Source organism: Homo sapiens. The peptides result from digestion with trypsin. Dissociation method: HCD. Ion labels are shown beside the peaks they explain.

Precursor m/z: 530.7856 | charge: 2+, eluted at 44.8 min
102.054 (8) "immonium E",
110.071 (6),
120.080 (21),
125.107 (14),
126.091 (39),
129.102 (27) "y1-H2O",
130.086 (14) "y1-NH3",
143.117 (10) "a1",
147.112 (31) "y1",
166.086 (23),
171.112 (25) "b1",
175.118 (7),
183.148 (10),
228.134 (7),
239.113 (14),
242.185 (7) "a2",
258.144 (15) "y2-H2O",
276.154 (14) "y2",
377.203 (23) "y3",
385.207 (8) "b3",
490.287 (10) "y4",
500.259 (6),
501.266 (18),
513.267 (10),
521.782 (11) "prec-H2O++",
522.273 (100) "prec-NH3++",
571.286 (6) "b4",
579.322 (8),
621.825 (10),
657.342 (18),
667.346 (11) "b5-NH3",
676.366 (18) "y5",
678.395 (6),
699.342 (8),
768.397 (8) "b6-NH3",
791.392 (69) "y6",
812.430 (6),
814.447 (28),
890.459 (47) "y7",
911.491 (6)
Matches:
1) (ac)-KVDWLTEK 99%
Molecular formula: C49H77N11O15
Theoretical neutral mass: 1059.5601 Da
Intensity explained: 63%